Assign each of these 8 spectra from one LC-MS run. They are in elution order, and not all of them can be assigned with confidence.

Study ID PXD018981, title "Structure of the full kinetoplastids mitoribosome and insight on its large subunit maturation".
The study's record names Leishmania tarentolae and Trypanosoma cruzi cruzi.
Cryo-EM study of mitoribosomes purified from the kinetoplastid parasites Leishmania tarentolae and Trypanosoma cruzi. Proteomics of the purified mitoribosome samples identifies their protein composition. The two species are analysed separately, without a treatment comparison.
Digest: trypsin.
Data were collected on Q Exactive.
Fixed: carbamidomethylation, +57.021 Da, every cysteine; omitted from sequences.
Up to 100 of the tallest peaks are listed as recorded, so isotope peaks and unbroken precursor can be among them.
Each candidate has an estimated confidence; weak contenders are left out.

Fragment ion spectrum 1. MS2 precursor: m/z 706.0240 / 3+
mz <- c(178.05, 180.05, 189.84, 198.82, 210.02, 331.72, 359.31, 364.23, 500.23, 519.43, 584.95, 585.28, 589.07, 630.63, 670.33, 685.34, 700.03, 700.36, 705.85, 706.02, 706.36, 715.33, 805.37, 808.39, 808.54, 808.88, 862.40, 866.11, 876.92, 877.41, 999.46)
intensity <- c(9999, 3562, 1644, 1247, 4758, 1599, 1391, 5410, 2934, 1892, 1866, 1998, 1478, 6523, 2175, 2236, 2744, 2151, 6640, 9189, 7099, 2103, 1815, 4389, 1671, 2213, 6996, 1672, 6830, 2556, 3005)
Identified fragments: y8 (805.37), y9 (862.40), y10 (999.46), y10 2+ (500.23), y14 2+ (715.33), y16 2+ (808.39), y17 2+ (876.92), y17 3+ (584.95), y18 3+ (630.63), b3 (364.23), p-H2O 3+ (700.03), p 3+ (706.02), y17 3+ iso1 (585.28), p-H2O 3+ iso1 (700.36), p 3+ iso1 (706.36), y16 2+ iso1 (808.88), y17 2+ iso1 (877.41)
Top hit: ILHHSVTSEIHGGGGGQHHR
ID confidence: very likely, 90%
Intensity explained: 62%
Cleavages seen: 7 of 19
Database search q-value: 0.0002

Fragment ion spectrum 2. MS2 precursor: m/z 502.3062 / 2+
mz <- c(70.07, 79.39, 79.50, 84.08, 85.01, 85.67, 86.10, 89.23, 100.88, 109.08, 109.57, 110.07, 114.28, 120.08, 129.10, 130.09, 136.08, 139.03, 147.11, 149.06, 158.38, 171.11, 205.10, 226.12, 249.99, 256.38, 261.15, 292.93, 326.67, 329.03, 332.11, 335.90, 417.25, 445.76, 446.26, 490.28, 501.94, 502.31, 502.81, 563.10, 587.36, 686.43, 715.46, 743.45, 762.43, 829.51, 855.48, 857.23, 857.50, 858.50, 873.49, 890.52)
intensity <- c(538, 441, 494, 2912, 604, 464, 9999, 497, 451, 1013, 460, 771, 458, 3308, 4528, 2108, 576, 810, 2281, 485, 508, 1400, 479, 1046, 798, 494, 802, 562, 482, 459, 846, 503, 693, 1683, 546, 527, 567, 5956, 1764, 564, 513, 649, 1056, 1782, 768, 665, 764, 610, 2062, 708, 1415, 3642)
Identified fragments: y1 (147.11), y2 (261.15), y5 (587.36), y6 (686.43), y8 (890.52), y8 2+ (445.76), b2 (171.11), b4 (417.25), b7 (743.45), b8 (857.50), y1-H2O (129.10), y1-NH3 (130.09), y8-NH3 (873.49), a7 (715.46), p 2+ (502.31), internal GF (205.10), immonium K-NH3 (84.08), immonium L/I (86.10), immonium F (120.08), y8 2+ iso1 (446.26), p 2+ iso1 (502.81), b8 iso1 (858.50)
Top hit: LGFVRGLNK
ID confidence: near certain, 99%
Intensity explained: 73%
Cleavages seen: 6 of 8
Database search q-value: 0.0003

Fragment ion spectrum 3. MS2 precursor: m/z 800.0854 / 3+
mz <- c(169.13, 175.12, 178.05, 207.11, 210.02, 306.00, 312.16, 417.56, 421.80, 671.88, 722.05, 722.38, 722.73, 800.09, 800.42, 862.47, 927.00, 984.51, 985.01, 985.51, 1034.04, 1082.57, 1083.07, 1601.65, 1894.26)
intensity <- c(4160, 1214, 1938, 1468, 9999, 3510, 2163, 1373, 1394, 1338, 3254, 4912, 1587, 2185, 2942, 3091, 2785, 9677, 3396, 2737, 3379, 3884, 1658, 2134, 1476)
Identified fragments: y1 (175.12), y16 2+ (862.47), y17 2+ (927.00), y18 2+ (984.51), y19 2+ (1034.04), y20 2+ (1082.57), y20 3+ (722.05), a2 (207.11), internal PVD (312.16), y20 3+ iso1 (722.38), y18 2+ iso1 (985.01), y18 2+ iso2 (985.51), y20 2+ iso1 (1083.07)
Top hit: YAPVDESSNISPSTKSPPPLRR
ID confidence: very likely, 90%
Intensity explained: 56%
Cleavages seen: 6 of 21
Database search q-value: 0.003

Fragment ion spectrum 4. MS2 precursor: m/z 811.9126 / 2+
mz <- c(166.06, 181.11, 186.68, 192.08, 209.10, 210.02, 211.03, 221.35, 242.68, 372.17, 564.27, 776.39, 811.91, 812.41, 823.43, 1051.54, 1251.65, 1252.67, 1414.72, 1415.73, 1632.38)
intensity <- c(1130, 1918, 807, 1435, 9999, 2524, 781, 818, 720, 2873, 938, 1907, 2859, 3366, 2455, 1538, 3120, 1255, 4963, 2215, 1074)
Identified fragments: y6 (823.43), y8 (1051.54), y10 (1251.65), y11 (1414.72), y12 2+ (776.39), b2 (209.10), b3 (372.17), a2 (181.11), p 2+ (811.91), p 2+ iso1 (812.41), y11 iso1 (1415.73)
Top hit: AHYSLIDYDRIEK
ID confidence: very likely, 90%
Intensity explained: 76%
Cleavages seen: 5 of 12
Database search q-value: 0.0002

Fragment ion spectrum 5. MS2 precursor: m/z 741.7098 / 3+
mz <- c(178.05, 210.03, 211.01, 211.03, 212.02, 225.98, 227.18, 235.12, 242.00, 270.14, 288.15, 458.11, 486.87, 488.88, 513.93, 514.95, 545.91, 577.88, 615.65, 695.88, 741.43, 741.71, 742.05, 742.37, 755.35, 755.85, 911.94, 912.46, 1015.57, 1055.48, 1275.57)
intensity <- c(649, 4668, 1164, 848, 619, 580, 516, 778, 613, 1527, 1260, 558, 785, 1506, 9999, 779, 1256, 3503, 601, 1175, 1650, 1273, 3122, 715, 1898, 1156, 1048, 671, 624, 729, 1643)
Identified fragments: y11 (1055.48), y13 (1275.57), y15 2+ (755.35), y18 2+ (911.94), b3 (288.15), b3-H2O (270.14), p 3+ (741.71), p 3+ iso1 (742.05), y15 2+ iso1 (755.85)
Top hit: SSLILSLPHGYSGAGPEHSSAR
ID confidence: toss-up, 60%
Could also be: anything else (toss-up, 40%)

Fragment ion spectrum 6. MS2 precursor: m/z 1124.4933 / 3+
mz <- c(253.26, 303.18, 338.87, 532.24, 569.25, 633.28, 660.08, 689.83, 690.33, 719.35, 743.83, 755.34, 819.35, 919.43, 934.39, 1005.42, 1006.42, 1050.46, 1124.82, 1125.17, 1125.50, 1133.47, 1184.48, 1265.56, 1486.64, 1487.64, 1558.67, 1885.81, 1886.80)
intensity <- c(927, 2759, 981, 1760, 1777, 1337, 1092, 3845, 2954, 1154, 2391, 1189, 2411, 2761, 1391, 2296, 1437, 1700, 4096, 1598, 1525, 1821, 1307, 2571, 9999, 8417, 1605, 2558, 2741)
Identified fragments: y2 (303.18), y5 (532.24), y8 (819.35), y9 (934.39), y10 (1005.42), y11 (1133.47), y15 (1486.64), y15 2+ (743.83), b6 (719.35), b8 (919.43), b9 (1050.46), b10 2+ (569.25), b11 (1265.56), b11 2+ (633.28), b12 2+ (689.83), b13 2+ (755.34), b17 (1885.81), b12 2+ iso1 (690.33), y10 iso1 (1006.42), y15 iso1 (1487.64), b17 iso1 (1886.80)
Top hit: RYEQAAAEMSQLMMSSAPANAQADSAEGGDQR
ID confidence: very likely, 90%
Intensity explained: 82%
Cleavages seen: 14 of 31
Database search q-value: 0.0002

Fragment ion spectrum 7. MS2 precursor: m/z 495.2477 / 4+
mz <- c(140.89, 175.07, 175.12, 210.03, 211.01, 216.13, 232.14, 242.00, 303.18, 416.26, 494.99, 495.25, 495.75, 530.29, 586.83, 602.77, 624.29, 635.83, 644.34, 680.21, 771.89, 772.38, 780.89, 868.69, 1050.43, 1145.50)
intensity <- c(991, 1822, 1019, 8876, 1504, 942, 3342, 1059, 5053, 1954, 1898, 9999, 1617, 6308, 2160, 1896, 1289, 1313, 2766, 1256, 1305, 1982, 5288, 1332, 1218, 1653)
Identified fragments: y1 (175.12), y2 (232.14), y3 (303.18), y4 (416.26), y5 (530.29), y10 2+ (586.83), y11 2+ (644.34), y14 2+ (780.89), b11 2+ (602.77), y11-NH3 2+ (635.83), y14-H2O 2+ (771.89), y14-NH3 2+ (772.38), a2 (175.07), p 4+ (495.25), internal SK (216.13)
Top hit: DSSKGTDDLERLMNLAGR
ID confidence: near certain, 99%
Intensity explained: 68%
Cleavages seen: 9 of 17
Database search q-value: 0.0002

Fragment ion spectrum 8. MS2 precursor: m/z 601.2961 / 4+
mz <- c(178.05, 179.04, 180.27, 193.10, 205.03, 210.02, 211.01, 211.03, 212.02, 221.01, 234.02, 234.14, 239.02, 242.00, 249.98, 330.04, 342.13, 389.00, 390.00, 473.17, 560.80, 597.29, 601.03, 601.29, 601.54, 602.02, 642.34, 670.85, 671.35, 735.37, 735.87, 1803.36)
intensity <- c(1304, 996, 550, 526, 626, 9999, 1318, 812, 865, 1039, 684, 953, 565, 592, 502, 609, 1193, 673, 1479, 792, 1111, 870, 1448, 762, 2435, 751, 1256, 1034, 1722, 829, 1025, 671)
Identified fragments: y2 (234.14), y10 2+ (560.80), y11 2+ (642.34), y12 2+ (670.85), y13 2+ (735.37), p 4+ (601.29), y13 2+ iso1 (735.87)
Top hit: FSIPDEMLEGYGEEMKKALSK
ID confidence: very likely, 90%
Intensity explained: 17%
Cleavages seen: 5 of 20
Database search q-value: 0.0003